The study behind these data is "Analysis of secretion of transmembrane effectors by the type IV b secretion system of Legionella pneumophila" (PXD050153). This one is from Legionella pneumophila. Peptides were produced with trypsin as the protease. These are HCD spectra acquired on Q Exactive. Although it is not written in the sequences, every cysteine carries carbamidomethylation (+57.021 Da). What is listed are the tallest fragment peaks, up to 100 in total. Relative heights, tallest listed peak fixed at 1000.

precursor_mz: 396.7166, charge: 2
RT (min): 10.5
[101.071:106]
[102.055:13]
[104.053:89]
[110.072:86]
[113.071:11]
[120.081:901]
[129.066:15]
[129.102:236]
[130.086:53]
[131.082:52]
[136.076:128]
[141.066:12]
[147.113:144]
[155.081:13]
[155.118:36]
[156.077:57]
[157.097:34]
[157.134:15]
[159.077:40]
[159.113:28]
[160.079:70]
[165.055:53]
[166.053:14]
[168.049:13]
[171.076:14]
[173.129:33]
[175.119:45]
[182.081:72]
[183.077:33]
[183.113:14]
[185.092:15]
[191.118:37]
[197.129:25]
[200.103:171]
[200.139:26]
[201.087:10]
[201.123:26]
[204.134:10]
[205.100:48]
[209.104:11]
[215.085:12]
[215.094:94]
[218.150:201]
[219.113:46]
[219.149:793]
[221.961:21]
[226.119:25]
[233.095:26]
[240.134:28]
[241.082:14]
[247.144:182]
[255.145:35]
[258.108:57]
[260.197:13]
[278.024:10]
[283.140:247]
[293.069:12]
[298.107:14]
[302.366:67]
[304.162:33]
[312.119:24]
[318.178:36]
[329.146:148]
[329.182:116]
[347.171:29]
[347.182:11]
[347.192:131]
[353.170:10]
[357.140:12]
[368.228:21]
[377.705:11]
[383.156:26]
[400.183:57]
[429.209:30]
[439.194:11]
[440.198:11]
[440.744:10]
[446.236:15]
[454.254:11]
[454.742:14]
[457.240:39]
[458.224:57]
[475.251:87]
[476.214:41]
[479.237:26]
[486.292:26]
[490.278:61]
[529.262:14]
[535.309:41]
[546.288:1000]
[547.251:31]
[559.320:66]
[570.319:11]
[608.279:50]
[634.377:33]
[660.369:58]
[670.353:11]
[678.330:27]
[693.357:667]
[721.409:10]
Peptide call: VFAQEAK (near certain, 99%)
Modified residues: none
Monoisotopic mass: 791.4178 Da
Precursor error: +1.1 ppm
Share of listed intensity explained: 70%
Protein: Protein translocase subunit SecE (secE, A0A129GB79)
Location: 67-73
Measured neutral mass: 791.419 Da
Identified fragments: y1 (147.113), y2 (218.150), y3 (347.192), y4 (475.251), y5 (546.288), y6 (693.357), y6^2+ (347.182), b2 (247.144), b3 (318.178), b4 (446.236), y1-H2O (129.102), y1-NH3 (130.086), y2-H2O (200.139), y2-NH3 (201.123), y3-H2O (329.182), y4-H2O (457.240), y4-NH3 (458.224), y5-NH3 (529.262), b4-NH3 (429.209), a2 (219.149), int(EA-H2O) (183.077), int(FA-CO) (191.118), int(AQ) (200.103), int(EA) (201.087), int(FA) (219.113), int(QE) (258.108), int(AQE) (329.146), int(FAQ) (347.171), int(AQEA) (400.183), int(FAQE) (476.214), Q immonium (101.071), E immonium (102.055), F immonium (120.081)